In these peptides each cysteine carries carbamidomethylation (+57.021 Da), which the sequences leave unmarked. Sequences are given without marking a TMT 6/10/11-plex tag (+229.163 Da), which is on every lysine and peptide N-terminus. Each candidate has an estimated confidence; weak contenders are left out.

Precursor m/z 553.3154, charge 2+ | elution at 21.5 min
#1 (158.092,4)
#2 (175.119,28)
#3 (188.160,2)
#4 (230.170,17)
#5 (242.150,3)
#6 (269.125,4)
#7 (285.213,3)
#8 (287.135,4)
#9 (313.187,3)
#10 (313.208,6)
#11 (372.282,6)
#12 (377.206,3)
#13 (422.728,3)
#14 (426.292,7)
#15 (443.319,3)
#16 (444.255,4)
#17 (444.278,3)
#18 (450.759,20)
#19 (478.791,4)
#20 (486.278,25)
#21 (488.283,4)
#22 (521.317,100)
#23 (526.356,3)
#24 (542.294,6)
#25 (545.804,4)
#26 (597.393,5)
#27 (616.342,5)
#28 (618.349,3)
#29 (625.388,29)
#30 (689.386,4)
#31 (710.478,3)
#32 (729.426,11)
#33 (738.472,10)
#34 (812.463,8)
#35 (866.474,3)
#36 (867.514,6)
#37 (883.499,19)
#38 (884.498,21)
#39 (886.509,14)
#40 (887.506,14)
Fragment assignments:
158.092 y1-NH3+
175.119 y1+
230.170 tag ion
287.135 y2-NH3+
377.206 b1+
426.292 b2-CH4SO+
488.283 y4+
521.317 prec-CH4SO++
616.342 y5+
618.349 b3+
625.388 b4-CH4SO+
689.386 b4+
729.426 y6+
738.472 b5-CH4SO+
867.514 b6-CH4SO+
Sequence: M[Oxidation]LQALER (weak); alternatively M[Oxidation]LQAIER (weak)
Precursor neutral mass: 1104.616 Da

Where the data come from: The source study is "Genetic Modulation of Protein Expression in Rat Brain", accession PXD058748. The material is from Rattus norvegicus. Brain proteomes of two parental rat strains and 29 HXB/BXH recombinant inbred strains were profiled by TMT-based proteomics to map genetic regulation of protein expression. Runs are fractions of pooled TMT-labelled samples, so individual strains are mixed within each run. Recorded for this sample: material: whole brain. The sample was digested using trypsin. Instrument: Orbitrap Fusion, HCD.